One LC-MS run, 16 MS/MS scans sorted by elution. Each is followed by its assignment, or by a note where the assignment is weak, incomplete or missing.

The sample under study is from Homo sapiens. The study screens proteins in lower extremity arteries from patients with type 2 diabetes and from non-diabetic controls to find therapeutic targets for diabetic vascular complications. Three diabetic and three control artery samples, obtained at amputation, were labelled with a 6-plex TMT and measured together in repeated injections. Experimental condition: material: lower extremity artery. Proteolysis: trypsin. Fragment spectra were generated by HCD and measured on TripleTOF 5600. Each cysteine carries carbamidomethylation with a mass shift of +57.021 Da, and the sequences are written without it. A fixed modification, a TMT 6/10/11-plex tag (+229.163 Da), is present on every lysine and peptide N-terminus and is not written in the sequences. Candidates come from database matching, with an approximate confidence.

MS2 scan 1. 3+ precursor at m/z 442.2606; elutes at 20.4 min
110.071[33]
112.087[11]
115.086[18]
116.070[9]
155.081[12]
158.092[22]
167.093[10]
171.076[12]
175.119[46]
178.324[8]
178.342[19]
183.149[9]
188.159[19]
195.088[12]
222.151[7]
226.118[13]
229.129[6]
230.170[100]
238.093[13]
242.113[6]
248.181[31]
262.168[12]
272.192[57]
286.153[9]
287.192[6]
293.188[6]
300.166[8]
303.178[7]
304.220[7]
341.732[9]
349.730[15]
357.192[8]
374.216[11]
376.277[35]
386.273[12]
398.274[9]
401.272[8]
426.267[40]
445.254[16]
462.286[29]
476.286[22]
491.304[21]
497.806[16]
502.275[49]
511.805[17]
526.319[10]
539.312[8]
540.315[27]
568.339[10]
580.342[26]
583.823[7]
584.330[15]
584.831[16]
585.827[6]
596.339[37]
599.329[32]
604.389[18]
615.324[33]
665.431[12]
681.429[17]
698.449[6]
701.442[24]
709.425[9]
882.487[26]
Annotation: y1 at 175.12 | y3 at 303.18 | y4 at 374.22 | y5 at 445.25 | y6 at 502.28 | y7 at 599.33 | y7²⁺ at 300.17 | y10 at 882.49 | b1 at 287.19 | b2²⁺ at 222.15 | b8²⁺ at 476.29 | b9²⁺ at 511.81 | b10²⁺ at 540.32 | y1-NH3 at 158.09 | y2-NH3 at 229.13 | y3-NH3 at 286.15 | y4-NH3 at 357.19 | b2-NH3 at 426.27 | b3-NH3 at 539.31 | b4-NH3 at 596.34 | b5-NH3 at 709.43 | internal PGA at 226.12 | immonium R-NH3 at 112.09 | intact tag at 230.17
Possible sequences:
* GRP(+15.99)GLPGAAGAR | 70%

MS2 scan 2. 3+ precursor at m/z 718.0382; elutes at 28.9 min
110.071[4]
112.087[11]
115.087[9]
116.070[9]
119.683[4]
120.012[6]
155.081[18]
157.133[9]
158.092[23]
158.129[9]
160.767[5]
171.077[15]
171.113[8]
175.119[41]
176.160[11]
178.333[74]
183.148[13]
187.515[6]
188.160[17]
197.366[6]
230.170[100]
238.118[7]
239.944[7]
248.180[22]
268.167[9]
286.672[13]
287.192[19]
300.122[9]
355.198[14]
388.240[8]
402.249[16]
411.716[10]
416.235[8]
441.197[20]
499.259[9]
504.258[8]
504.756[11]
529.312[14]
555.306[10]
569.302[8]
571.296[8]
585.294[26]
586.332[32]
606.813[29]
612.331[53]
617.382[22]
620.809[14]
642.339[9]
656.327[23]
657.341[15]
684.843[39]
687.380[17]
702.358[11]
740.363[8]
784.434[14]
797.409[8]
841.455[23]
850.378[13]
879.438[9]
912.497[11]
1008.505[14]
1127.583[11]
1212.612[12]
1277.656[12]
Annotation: y1 at 175.12 | y5 at 529.31 | y6 at 586.33 | y7 at 687.38 | y8 at 784.43 | y9 at 841.46 | y10 at 912.50 | y13 at 1127.58 | b1 at 287.19 | b2 at 416.24 | b3²⁺ at 286.67 | b10²⁺ at 585.29 | b11²⁺ at 620.81 | b12²⁺ at 656.33 | b13²⁺ at 684.84 | y1-NH3 at 158.09 | y6-NH3 at 569.30 | b3-NH3 at 555.31 | b4-NH3 at 612.33 | b5-NH3²⁺ at 355.20 | b6-NH3²⁺ at 411.72 | b8-NH3 at 1008.51 | b8-H2O²⁺ at 504.26 | b8-NH3²⁺ at 504.76 | a2 at 388.24 | internal GP at 155.08 | internal P(+15.99)G at 171.08 | internal IG at 171.11 | internal GPI at 268.17 | internal P(+15.99)GE at 300.12 | immonium R-NH3 at 112.09 | intact tag at 230.17
Possible sequences:
* GERGPP(+15.99)GESGAAGPTGPIGSR | 70%

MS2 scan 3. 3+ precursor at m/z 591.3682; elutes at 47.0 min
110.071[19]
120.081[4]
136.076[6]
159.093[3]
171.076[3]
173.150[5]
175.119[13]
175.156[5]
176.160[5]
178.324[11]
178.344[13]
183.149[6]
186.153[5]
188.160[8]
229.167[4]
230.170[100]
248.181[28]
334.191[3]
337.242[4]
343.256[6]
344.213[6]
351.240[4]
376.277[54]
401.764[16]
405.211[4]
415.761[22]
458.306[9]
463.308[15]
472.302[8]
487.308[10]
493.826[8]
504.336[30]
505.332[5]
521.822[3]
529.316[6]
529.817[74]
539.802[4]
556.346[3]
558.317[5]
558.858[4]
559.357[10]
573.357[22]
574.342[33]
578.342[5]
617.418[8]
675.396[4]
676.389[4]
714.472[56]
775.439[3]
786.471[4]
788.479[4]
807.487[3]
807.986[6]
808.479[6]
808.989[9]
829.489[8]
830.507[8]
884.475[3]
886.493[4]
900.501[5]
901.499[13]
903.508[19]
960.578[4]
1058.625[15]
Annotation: y1 at 376.28 | y2 at 504.34 | y3 at 617.42 | y4 at 714.47 | b1 at 344.21 | b2²⁺ at 351.24 | b3 at 830.51 | b3²⁺ at 415.76 | b4²⁺ at 472.30 | b5 at 1058.63 | b5²⁺ at 529.82 | b6²⁺ at 578.34 | y2-NH3 at 487.31 | intact tag at 230.17
Possible sequences:
* NKELDPIQK | 99%
Mods: only the fixed ones
Elemental formula: C71[13C]12H141N16[15N]3O22
Backbone bonds with an ion: 8 of 8

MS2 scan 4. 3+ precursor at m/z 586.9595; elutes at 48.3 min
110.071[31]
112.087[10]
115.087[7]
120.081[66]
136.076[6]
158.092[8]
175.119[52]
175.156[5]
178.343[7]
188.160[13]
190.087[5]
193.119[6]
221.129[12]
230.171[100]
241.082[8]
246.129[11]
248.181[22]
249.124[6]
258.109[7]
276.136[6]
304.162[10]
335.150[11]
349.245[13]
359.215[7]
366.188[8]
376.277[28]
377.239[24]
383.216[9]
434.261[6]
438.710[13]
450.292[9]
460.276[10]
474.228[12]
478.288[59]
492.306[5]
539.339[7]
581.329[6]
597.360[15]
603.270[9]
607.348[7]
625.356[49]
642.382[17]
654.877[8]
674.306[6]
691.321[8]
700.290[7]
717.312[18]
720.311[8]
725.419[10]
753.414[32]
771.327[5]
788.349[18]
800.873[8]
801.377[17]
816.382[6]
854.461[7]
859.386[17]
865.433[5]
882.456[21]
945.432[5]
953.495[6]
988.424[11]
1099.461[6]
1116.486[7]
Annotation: y1 at 175.12 | y3²⁺ at 246.13 | y7²⁺ at 438.71 | y11²⁺ at 691.32 | b1 at 377.24 | b2 at 478.29 | b3 at 625.36 | b4 at 753.41 | b5 at 882.46 | b6 at 953.50 | y1-NH3 at 158.09 | y3-NH3 at 474.23 | y4-NH3 at 603.27 | y5-NH3 at 717.31 | y6-NH3 at 788.35 | y7-NH3 at 859.39 | y8-NH3 at 988.42 | y9-NH3 at 1116.49 | b2-H2O at 460.28 | b3-H2O at 607.35 | b5-NH3 at 865.43 | a1 at 349.25 | a2 at 450.29 | a3 at 597.36 | a4 at 725.42 | a5 at 854.46 | internal TF-CO at 221.13 | internal TF at 249.12 | internal QE at 258.11 | internal FQ at 276.14 | immonium R-NH3 at 112.09 | immonium F at 120.08 | intact tag at 230.17
Possible sequences:
* FTFQEAANECRR at M+1 | 99%
Mods: only the fixed ones
Elemental formula: C72[13C]4H117N22[15N]O23S
Backbone bonds with an ion: 8 of 11

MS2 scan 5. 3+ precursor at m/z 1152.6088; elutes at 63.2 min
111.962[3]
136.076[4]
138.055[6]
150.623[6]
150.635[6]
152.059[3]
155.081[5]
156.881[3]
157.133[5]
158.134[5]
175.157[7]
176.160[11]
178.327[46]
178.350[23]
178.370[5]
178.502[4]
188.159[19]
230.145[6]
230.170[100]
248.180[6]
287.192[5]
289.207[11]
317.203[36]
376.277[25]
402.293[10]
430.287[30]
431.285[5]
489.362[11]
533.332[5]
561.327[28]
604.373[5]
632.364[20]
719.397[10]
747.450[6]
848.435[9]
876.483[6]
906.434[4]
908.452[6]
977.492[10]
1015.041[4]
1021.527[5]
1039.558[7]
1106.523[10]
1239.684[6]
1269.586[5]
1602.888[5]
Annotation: y1 at 376.28 | y2 at 489.36 | y4 at 747.45 | y5 at 876.48 | y6 at 1039.56 | y14²⁺ at 1239.68 | b1 at 317.20 | b2 at 430.29 | b3 at 561.33 | b4 at 632.36 | b5 at 719.40 | b6 at 848.44 | b7 at 977.49 | b8 at 1106.52 | b9 at 1269.59 | y6-H2O at 1021.53 | a1 at 289.21 | a2 at 402.29 | a3 at 533.33 | a4 at 604.37 | immonium Y at 136.08 | intact tag at 230.17
Possible sequences:
* SLMASEEEYSTKEDKYEEEIK at M+1 | 99%
Mods: only the fixed ones
Elemental formula: C140[13C]16H248N28[15N]4O52S
Backbone bonds with an ion: 14 of 20

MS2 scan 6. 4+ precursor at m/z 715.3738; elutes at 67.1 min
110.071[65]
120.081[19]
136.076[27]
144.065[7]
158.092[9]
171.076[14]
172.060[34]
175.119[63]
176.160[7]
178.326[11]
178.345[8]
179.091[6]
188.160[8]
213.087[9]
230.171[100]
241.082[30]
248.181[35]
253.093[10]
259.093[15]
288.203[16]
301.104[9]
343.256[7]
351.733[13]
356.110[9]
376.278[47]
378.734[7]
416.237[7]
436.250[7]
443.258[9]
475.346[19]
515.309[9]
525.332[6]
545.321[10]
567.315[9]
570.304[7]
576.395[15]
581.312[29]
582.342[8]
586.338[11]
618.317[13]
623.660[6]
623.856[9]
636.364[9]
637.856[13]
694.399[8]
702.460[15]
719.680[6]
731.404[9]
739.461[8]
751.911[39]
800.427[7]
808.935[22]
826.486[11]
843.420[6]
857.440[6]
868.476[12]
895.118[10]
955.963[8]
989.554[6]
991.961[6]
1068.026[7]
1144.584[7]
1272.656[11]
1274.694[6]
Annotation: y1 at 376.28 | y2 at 475.35 | y3 at 576.40 | y4 at 739.46 | y5 at 826.49 | y6 at 989.55 | b2 at 416.24 | b3 at 515.31 | b6²⁺ at 443.26 | b8²⁺ at 581.31 | b9 at 1274.69 | b9²⁺ at 637.86 | b10²⁺ at 694.40 | b11²⁺ at 751.91 | b12²⁺ at 808.94 | b14³⁺ at 623.66 | b6-NH3 at 868.48 | b8-NH3 at 1144.58 | b12-NH3²⁺ at 800.43 | immonium H at 110.07 | immonium F at 120.08 | immonium Y at 136.08 | intact tag at 230.17
Possible sequences:
* GEVVRDFEIIDNHDYSYTVK at M+1 | 95%
Mods: only the fixed ones
Elemental formula: C123[13C]8H199N29[15N]2O40
Backbone bonds with an ion: 14 of 19

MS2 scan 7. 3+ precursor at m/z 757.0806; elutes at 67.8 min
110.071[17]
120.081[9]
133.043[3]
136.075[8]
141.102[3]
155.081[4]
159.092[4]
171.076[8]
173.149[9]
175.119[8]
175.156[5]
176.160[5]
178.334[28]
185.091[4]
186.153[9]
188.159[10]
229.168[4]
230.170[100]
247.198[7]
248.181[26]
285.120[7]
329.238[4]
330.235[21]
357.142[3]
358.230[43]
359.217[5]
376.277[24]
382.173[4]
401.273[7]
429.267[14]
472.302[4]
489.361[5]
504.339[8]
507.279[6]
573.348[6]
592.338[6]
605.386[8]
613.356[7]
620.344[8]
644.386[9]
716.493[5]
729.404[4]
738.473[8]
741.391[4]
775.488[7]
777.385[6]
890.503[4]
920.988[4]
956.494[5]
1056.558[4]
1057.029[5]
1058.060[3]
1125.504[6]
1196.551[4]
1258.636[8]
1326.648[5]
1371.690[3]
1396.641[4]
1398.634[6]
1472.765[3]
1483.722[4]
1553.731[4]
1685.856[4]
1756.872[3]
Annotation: y1 at 376.28 | y2 at 489.36 | y4 at 716.49 | y9 at 1258.64 | y11 at 1472.77 | y15²⁺ at 920.99 | y16²⁺ at 956.49 | b1 at 358.23 | b2 at 429.27 | b4 at 613.36 | b13 at 1553.73 | a1 at 330.24 | a2 at 401.27 | immonium C(cam) at 133.04 | intact tag at 230.17
Possible sequences:
* QAPSIATIGSTCDLNLK with a sodium ion in place of a proton (+21.982 Da) (unlocalised) | 90%

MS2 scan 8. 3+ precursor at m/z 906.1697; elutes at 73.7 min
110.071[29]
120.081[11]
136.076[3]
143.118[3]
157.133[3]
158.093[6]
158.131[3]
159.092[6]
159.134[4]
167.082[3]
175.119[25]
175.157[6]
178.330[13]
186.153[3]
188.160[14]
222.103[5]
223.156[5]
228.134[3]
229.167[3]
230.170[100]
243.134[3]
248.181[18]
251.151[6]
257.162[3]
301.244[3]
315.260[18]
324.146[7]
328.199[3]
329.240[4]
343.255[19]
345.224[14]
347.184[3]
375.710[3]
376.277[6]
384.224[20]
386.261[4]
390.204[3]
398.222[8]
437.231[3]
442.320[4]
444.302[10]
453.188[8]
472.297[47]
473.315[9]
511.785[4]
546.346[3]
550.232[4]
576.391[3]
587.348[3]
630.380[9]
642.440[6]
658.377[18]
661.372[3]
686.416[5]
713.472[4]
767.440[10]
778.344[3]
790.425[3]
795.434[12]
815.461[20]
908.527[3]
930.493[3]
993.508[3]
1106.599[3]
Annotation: y1 at 175.12 | y3 at 345.22 | y5 at 587.35 | y6 at 686.42 | y7 at 815.46 | y8 at 930.49 | b1 at 343.26 | b2 at 472.30 | b3 at 658.38 | b4 at 795.43 | b4²⁺ at 398.22 | b5 at 908.53 | b6²⁺ at 511.79 | y1-NH3 at 158.09 | y2-NH3 at 257.16 | y3-NH3 at 328.20 | a1 at 315.26 | a2 at 444.30 | a3 at 630.38 | a4 at 767.44 | internal HL-CO at 223.16 | internal LN at 228.13 | internal IE at 243.13 | internal HL at 251.15 | internal WH at 324.15 | internal WHL at 437.23 | internal EWH at 453.19 | internal STK at 546.35 | internal STKD at 661.37 | immonium H at 110.07 | immonium F at 120.08 | immonium W at 159.09 | intact tag at 230.17
Possible sequences:
* IEWHLNAFSTKDEVIEAVR at M+1 | 99%
Mods: only the fixed ones
Elemental formula: C118[13C]8H197N29[15N]2O35
Backbone bonds with an ion: 12 of 18

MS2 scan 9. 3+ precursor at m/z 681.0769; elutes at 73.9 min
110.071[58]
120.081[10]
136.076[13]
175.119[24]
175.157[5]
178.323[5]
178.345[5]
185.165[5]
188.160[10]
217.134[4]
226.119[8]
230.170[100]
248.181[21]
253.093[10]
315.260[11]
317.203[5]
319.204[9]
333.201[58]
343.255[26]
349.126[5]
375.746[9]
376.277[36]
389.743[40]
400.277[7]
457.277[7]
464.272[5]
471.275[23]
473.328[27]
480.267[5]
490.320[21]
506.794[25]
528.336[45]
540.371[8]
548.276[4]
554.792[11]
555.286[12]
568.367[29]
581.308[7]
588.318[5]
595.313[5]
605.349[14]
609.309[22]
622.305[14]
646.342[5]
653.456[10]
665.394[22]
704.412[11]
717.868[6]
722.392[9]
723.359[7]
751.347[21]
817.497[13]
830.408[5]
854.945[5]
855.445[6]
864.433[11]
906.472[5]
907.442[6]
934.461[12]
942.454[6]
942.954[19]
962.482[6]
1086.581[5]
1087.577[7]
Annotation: y1 at 376.28 | y2 at 490.32 | y3 at 605.35 | y4 at 704.41 | y5 at 817.50 | b2 at 400.28 | b3 at 528.34 | b4 at 665.39 | b4²⁺ at 333.20 | b5²⁺ at 389.74 | b6²⁺ at 471.28 | b7²⁺ at 506.79 | y3-NH3 at 588.32 | immonium H at 110.07 | immonium Y at 136.08 | intact tag at 230.17
Possible sequences:
* GLQHLYALVLVN(+0.98)NK | 90%
* GLQHLYALVLVNN(+0.98)K | 5%
Mods: deamidation on N12
Elemental formula: C89[13C]8H159N21[15N]2O24
Backbone bonds with an ion: 11 of 13

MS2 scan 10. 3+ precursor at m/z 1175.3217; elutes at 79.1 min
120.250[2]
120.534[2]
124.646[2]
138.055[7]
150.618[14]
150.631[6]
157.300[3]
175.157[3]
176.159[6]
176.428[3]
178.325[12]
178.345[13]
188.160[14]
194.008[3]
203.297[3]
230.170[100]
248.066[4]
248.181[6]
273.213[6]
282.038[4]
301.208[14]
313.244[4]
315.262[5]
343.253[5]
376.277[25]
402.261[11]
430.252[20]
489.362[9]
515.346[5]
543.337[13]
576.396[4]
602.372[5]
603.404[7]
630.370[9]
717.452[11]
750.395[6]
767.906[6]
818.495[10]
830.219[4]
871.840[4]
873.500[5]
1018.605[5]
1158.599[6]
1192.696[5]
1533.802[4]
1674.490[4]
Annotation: y1 at 376.28 | y2 at 489.36 | y3 at 603.40 | y4 at 717.45 | y5 at 818.50 | y7 at 1018.61 | b1 at 301.21 | b2 at 430.25 | b3 at 543.34 | b4 at 630.37 | b10 at 1533.80 | a1 at 273.21 | a2 at 402.26 | a3 at 515.35 | a4 at 602.37 | intact tag at 230.17
Possible sequences:
* AELSEGKCAELEEELKTVTNNLK at M+2 | 99%
Mods: only the fixed ones
Elemental formula: C141[13C]16H265N33[15N]4O50S
Backbone bonds with an ion: 11 of 22

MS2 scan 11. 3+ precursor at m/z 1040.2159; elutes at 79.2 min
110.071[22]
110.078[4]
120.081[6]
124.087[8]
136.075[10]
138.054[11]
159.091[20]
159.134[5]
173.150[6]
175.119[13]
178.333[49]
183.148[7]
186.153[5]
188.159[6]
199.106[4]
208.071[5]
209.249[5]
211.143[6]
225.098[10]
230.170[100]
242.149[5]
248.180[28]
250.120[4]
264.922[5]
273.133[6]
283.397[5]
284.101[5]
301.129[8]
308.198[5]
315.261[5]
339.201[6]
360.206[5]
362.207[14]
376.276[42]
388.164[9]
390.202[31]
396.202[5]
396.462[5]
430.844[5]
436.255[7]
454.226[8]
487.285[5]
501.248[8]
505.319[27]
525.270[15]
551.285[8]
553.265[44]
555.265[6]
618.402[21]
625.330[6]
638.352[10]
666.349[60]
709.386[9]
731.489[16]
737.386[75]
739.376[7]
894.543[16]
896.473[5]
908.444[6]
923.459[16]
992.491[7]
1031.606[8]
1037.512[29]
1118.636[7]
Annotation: y1 at 376.28 | y2 at 505.32 | y3 at 618.40 | y4 at 731.49 | y5 at 894.54 | y6 at 1031.61 | y7 at 1118.64 | b1 at 390.20 | b2 at 553.27 | b3 at 666.35 | b4 at 737.39 | b5 at 923.46 | b6 at 1037.51 | a1 at 362.21 | a2 at 525.27 | a3 at 638.35 | a4 at 709.39 | internal PL-CO at 183.15 | internal PL at 211.14 | internal SH at 225.10 | internal LQ at 242.15 | internal WN-CO at 273.13 | internal WN at 301.13 | internal PPL at 308.20 | internal PLQ at 339.20 | internal SHY at 388.16 | internal PPLQ at 436.26 | internal PLQD at 454.23 | internal ISHY at 501.25 | internal PPLQD at 551.29 | immonium H at 110.07 | immonium Y at 136.08 | immonium W at 159.09 | intact tag at 230.17
Possible sequences:
* CYLAWNPPLQDGGANISHYIIEK at M+1 | 98%
Mods: only the fixed ones
Elemental formula: C137[13C]8H219N33[15N]2O39S
Backbone bonds with an ion: 13 of 22

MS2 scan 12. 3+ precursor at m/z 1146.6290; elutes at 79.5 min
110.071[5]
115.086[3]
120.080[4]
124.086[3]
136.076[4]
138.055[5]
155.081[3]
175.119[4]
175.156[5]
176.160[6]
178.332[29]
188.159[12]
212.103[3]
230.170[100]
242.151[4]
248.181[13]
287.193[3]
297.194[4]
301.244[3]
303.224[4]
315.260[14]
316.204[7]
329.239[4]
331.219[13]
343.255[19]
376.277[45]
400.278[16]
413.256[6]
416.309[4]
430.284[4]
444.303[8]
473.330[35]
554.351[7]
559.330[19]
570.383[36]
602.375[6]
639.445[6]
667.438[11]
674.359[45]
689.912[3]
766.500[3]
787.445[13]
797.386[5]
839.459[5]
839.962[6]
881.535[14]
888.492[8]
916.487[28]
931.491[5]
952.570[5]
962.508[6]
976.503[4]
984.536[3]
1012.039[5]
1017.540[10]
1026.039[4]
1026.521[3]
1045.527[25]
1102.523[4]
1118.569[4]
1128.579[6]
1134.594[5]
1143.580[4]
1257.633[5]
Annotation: y1 at 376.28 | y2 at 473.33 | y3 at 570.38 | b1 at 343.26 | b2 at 400.28 | b4 at 554.35 | b5 at 667.44 | b6 at 766.50 | b7 at 881.54 | b8 at 952.57 | b12²⁺ at 689.91 | b15²⁺ at 839.46 | b17²⁺ at 976.50 | b18²⁺ at 1026.04 | a1 at 315.26 | a5 at 639.45 | internal GPG at 212.10 | immonium F at 120.08 | intact tag at 230.17 | b15²⁺ iso1 at 839.96
Possible sequences:
* LGPGLVDAAQARPSDNCVFSVELQLPPK at M+1 | 90%
* LGPGLVDAAQARPSDN(+0.98)CVFSVELQLPPK | 5%
Mods: only the fixed ones
Elemental formula: C147[13C]8H252N38[15N]2O45S
Backbone bonds with an ion: 14 of 27

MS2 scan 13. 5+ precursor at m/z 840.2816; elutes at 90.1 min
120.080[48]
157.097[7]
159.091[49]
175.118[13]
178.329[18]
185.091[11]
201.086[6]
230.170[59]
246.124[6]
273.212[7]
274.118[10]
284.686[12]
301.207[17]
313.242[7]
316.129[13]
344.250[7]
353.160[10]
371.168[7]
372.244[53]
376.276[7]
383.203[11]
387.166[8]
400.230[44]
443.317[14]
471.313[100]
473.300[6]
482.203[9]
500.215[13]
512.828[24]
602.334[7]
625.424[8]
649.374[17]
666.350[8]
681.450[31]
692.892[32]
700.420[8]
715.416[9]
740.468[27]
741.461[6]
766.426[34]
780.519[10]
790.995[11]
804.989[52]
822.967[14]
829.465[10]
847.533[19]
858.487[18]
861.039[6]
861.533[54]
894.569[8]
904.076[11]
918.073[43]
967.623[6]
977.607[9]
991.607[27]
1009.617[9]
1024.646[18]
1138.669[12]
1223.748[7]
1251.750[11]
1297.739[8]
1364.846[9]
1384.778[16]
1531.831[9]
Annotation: y1 at 175.12 | y4 at 400.23 | y7 at 967.62 | y8 at 1024.65 | y8²⁺ at 512.83 | y11 at 1297.74 | y11²⁺ at 649.37 | y12 at 1384.78 | y12²⁺ at 692.89 | y13 at 1531.83 | y13²⁺ at 766.43 | y14²⁺ at 822.97 | y15²⁺ at 858.49 | b1 at 301.21 | b2 at 372.24 | b3 at 471.31 | b5 at 681.45 | b6 at 780.52 | b7 at 894.57 | b10²⁺ at 740.47 | b11²⁺ at 804.99 | b12²⁺ at 861.53 | b13²⁺ at 918.07 | b14²⁺ at 991.61 | y4-NH3 at 383.20 | a1 at 273.21 | a2 at 344.25 | a3 at 443.32 | internal PS-CO at 157.10 | internal PS at 185.09 | internal EA at 201.09 | internal SW-CO at 246.12 | internal SW at 274.12 | internal WE at 316.13 | internal PSW-H2O at 353.16 | internal PSW at 371.17 | internal WEA at 387.17 | internal PSWE at 500.22 | internal KDE at 602.33 | internal GPLK at 625.42 | internal NLKD at 700.42 | internal LKDE at 715.42 | immonium F at 120.08 | immonium W at 159.09 | intact tag at 230.17
Possible sequences:
* AAVPIVNLKDELLFPSWEALFSGSEGPLKPGAR at M+1 | 99%
Mods: only the fixed ones
Elemental formula: C187[13C]12H314N43[15N]3O52
Backbone bonds with an ion: 20 of 32

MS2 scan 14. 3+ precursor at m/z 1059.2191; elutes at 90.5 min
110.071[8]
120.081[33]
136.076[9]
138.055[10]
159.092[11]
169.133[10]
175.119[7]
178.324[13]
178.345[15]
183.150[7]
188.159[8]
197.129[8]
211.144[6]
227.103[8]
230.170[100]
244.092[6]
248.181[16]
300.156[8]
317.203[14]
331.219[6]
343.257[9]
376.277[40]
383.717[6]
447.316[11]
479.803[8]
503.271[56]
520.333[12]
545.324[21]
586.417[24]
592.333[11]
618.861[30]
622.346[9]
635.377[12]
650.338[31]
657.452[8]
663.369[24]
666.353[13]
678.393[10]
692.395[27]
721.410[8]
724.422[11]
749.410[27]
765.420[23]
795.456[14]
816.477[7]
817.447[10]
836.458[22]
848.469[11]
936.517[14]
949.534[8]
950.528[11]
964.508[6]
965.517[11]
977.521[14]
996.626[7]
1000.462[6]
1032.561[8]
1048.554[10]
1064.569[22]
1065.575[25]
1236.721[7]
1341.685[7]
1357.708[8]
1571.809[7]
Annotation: y1 at 376.28 | y2 at 447.32 | y6 at 816.48 | y11 at 1357.71 | y13 at 1571.81 | b1 at 317.20 | b3 at 503.27 | b4 at 650.34 | b5 at 749.41 | b6 at 848.47 | b7 at 977.52 | b8 at 1048.55 | a4 at 622.35 | a5 at 721.41 | internal VEA at 300.16 | immonium F at 120.08 | intact tag at 230.17
Possible sequences:
* SADFVVEAIGDDVGTLGFSVEGPSQAK plus a sodium ion in place of a proton (+21.982 Da), site not determined | 40%

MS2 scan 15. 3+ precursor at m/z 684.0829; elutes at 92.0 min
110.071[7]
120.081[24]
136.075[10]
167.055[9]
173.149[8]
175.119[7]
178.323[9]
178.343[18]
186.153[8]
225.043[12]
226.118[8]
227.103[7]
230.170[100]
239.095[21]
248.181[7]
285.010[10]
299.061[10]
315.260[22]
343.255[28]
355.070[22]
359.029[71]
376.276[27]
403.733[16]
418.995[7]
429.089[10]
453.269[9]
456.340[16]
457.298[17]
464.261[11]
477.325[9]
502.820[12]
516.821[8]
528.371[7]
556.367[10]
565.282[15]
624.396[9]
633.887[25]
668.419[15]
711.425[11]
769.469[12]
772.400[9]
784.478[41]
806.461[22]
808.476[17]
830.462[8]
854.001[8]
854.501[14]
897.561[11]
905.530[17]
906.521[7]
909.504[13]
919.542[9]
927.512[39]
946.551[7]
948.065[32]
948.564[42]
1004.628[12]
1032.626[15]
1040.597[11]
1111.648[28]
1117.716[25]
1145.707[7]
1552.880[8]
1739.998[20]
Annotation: y1 at 376.28 | y2 at 477.33 | y3 at 624.40 | y4 at 711.43 | y5 at 808.48 | y6 at 905.53 | y6²⁺ at 453.27 | y13²⁺ at 854.50 | b1 at 343.26 | b2 at 457.30 | b3 at 556.37 | b5 at 806.46 | b6 at 919.54 | b7 at 1032.63 | b8 at 1145.71 | a1 at 315.26 | a3 at 528.37 | a7 at 1004.63 | a8 at 1117.72 | immonium F at 120.08 | intact tag at 230.17
Possible sequences:
* INVLDLIIPPSFTK with a sodium ion in place of a proton (+21.982 Da); the site is not settled | 90%

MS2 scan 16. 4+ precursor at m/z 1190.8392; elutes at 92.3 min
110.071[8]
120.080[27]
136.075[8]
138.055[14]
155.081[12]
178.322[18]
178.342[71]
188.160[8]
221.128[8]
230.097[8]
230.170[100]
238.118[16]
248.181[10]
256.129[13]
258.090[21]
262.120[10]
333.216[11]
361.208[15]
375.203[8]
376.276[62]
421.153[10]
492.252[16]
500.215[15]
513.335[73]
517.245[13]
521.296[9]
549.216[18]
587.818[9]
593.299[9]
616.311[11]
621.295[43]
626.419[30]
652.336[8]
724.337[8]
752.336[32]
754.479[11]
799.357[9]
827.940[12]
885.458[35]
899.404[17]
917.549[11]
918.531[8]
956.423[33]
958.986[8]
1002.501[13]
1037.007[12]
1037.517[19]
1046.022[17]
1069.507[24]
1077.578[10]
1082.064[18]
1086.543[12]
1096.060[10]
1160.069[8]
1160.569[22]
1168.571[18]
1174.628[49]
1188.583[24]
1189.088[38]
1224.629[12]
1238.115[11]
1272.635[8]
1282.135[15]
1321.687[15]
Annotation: y1 at 376.28 | y2 at 513.34 | y3 at 626.42 | y4 at 754.48 | y5 at 917.55 | y6 at 1077.58 | y7 at 1174.63 | y7²⁺ at 587.82 | y8 at 1321.69 | b1 at 361.21 | b2 at 492.25 | b3 at 621.30 | b4 at 752.34 | b5 at 899.40 | b6 at 956.42 | b7 at 1069.51 | b8 at 1168.57 | b10²⁺ at 827.94 | b11²⁺ at 885.46 | b12²⁺ at 958.99 | b13²⁺ at 1002.50 | b14²⁺ at 1046.02 | b16²⁺ at 1160.07 | b17²⁺ at 1188.58 | b18²⁺ at 1238.12 | b14-H2O²⁺ at 1037.01 | b14-NH3²⁺ at 1037.52 | b15-H2O²⁺ at 1086.54 | b19-H2O²⁺ at 1272.64 | a1 at 333.22 | a3 at 593.30 | a4 at 724.34 | internal PG at 155.08 | internal PC-CO at 230.10 | internal PGT-H2O at 238.12 | internal PGT at 256.13 | internal PC at 258.09 | internal PCY at 421.15 | internal PCYQ at 549.22 | internal PCYQLH at 799.36 | immonium H at 110.07 | immonium F at 120.08 | immonium Y at 136.08 | intact tag at 230.17 | b16²⁺ iso1 at 1160.57 | b17²⁺ iso1 at 1189.09
Possible sequences:
* MMEMFGLVEKDFSSVEGVSMEPGTFN(+0.98)VFPCYQLHK at M+1 | 45%
* MMEMFGLVEKDFSSVEGVSMEPGTFNVFPCYQLHK at M+2 | 40%